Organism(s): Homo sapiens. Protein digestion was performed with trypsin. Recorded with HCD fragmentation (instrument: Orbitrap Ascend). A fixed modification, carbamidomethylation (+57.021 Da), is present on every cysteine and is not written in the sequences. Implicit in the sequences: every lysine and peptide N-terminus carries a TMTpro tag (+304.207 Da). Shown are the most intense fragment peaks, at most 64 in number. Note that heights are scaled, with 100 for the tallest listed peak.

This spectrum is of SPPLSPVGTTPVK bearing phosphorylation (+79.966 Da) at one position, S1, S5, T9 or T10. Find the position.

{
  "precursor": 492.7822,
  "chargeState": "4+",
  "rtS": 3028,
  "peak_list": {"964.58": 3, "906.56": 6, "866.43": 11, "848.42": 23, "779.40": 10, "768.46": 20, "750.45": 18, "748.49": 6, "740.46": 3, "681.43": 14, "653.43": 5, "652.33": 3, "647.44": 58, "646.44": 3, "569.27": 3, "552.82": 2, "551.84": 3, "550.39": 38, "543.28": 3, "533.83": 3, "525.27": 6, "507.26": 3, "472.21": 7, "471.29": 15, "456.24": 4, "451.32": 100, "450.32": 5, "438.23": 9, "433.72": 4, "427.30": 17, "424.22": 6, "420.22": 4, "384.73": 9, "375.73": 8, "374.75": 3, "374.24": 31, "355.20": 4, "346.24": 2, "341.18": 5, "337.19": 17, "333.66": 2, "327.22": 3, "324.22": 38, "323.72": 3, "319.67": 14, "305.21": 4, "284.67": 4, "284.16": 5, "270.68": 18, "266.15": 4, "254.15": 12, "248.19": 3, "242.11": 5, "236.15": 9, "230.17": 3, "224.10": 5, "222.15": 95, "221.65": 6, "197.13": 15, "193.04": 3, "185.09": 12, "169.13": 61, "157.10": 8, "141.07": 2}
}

The modification is on S1: S(ph)PPLSPVGTTPVK. Judged by b1 at 472.21, b2 at 569.27 and b4 at 779.40, the fit is to S1 and not to S5. Compatible with b1 at 472.21, b4 at 779.40 and b5 at 866.43: S1. Not compatible: T9. Agreement with b1 at 472.21, b4 at 779.40 and b5 at 866.43 is found for S1 but not for T10.

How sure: 99%
Peak annotations:
int VG	157.10
int PV-28	169.13
int SP	185.09
int PV	197.13
int PVG	254.15
int SPV-18	266.15
int SPV	284.16
tag ion	305.21
y3^2	324.22
int SPVG	341.18
int PVGT	355.20
y4^2	374.75
y1	451.32
int PVGTT	456.24
b2-98	471.29
b1	472.21
y2	550.39
y8^2	551.84
b2	569.27
y3	647.44
b4-98	681.43
y4	748.49
b5-98	768.46
b4	779.40
b5-18	848.42
b5	866.43
y6	906.56
b7-98	964.58